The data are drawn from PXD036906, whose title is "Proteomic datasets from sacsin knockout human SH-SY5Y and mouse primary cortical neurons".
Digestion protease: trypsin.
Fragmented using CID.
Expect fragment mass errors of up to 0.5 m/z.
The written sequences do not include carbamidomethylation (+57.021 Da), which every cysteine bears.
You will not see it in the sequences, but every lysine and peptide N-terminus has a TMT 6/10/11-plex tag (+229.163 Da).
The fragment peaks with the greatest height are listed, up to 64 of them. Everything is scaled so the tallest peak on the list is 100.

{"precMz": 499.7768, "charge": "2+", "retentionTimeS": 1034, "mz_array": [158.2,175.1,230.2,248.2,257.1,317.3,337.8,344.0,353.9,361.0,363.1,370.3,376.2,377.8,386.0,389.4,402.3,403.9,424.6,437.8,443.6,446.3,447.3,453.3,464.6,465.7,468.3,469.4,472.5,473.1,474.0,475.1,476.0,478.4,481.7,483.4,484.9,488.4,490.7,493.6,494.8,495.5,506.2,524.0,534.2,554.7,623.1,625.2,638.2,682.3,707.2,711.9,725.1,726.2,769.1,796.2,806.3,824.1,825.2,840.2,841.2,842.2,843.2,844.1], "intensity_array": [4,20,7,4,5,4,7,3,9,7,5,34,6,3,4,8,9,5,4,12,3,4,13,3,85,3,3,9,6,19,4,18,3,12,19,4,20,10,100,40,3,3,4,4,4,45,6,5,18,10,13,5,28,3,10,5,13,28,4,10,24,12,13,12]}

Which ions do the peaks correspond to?
175.1 (y1), 257.1 (y2-NH3), 344.0 (y3-NH3), 361.0 (y3), 376.2 (a2), 386.0 (b2-H2O), 447.3 (a3), 475.1 (b3), 476.0 (b3 13C), 490.7 (precursor-H2O²⁺), 506.2 (y4-H2O), 638.2 (b4), 682.3 (y6), 707.2 (b5-H2O), 725.1 (b5), 726.2 (b5 13C), 806.3 (b6-H2O), 824.1 (b6), 825.2 (b6 13C)

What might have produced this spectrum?
SSAYSVR
Confidence: 0.98

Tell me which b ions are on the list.
b3, b4, b5 and b6.

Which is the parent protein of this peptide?
Transmembrane protein 18 (Tmem18, Q3TUD9), residues 2 to 8.

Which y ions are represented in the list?
y1, y3 and y6.

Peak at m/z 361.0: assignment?
The identity of the m/z 361.0 peak is y3: the last 3 residues (SVR), charge 1+.